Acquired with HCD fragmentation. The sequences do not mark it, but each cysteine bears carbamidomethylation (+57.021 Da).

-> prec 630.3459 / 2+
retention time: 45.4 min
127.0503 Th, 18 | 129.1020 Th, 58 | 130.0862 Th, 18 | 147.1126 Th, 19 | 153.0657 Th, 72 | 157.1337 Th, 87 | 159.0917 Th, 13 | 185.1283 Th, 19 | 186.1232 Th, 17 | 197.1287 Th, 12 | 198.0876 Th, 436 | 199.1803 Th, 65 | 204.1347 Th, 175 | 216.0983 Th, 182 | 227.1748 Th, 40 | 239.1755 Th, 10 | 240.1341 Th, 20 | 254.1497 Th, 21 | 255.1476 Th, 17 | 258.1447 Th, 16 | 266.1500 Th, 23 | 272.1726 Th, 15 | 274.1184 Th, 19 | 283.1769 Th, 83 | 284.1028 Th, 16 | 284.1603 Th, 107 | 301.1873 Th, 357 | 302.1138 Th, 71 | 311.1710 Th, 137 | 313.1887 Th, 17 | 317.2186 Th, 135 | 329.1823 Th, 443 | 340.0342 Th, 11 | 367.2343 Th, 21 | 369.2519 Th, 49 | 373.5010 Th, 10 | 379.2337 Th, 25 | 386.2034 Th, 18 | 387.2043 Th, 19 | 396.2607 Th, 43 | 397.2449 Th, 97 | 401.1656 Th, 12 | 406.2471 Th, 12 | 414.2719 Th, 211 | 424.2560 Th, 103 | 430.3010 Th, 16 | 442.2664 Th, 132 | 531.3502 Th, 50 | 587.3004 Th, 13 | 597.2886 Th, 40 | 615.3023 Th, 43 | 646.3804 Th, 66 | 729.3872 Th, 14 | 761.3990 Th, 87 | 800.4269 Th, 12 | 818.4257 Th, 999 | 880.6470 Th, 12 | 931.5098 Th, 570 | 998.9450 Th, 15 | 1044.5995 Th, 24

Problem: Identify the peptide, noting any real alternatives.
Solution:
- GSAILGDDTLLGK (confidence 0.99)

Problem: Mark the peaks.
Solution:
147.1126	y(1)
204.1347	y(2)
317.2186	y(3)
430.3010	y(4)
531.3502	y(5)
646.3804	y(6)
761.3990	y(7)
818.4257	y(8)
931.5098	y(9)
1044.5995	y(10)
216.0983	b(3)
329.1823	b(4)
442.2664	b(5)
129.1020	y(1)-H2O
130.0862	y(1)-NH3
186.1232	y(2)-H2O
127.0503	b(2)-H2O
198.0876	b(3)-H2O
311.1710	b(4)-H2O
424.2560	b(5)-H2O
301.1873	a(4)
414.2719	a(5)
157.1337	internal AI-CO
185.1283	internal AI
199.1803	internal IL-CO
227.1748	internal IL
401.1656	internal LGDD

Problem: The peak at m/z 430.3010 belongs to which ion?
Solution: Peak at m/z 430.3010, assigned y(4): the last 4 residues (LLGK), charge 1+.

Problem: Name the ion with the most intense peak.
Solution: The peak at m/z 818.4257 is assigned to y(8), which represents the last 8 residues (GDDTLLGK), charge 1+.